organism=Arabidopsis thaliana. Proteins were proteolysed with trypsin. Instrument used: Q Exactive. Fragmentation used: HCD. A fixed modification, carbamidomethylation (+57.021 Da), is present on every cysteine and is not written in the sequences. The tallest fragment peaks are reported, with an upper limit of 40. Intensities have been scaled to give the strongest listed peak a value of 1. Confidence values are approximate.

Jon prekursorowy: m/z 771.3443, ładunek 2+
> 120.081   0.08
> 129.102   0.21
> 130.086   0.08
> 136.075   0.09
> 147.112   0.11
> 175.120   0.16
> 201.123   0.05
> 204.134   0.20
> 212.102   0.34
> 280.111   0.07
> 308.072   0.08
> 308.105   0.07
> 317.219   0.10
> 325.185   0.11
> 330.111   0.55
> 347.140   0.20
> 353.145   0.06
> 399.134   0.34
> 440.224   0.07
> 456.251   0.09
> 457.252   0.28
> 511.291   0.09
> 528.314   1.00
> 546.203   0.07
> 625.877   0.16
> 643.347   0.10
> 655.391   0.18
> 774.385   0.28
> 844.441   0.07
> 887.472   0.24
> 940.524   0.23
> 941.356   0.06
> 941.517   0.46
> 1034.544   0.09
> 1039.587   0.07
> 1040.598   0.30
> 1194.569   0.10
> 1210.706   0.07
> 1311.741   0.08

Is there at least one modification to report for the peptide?
Yes. Mods: oxidation on M3.

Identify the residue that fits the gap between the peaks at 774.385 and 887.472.
The gap comes to 113.087. The residue that fits is leucine or isoleucine (L/I), residue mass 113.084.

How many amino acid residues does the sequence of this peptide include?
It has 13 residues.

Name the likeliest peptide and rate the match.
EAM[+15.9949]CFLMDPNLGK
Estimated probability: 0.99

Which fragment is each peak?
| m/z | ion |
|---|---|
| 147.11 | y1 |
| 204.13 | y2 |
| 317.22 | y3 |
| 528.31 | y5 |
| 643.35 | y6 |
| 774.39 | y7 |
| 887.47 | y8 |
| 1034.54 | y9 |
| 1194.57 | y10 |
| 129.10 | y1-18 |
| 130.09 | y1-17 |
| 511.29 | y5-17 |
| 330.11 | b3-18 |
| 212.10 | PN internal |
| 308.07 | M[+15.9949]C internal |
| 325.19 | PNL internal |
| 120.08 | Imm-F |

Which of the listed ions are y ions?
y1, y2, y3, y5, y6, y7, y8, y9 and y10.

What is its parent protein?
Cellulose synthase A catalytic subunit 3 [UDP-forming] (CESA3, Q941L0), residues 558 to 570 (other genes whose proteins hold it: 1).

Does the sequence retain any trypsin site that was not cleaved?
Zero missed sites.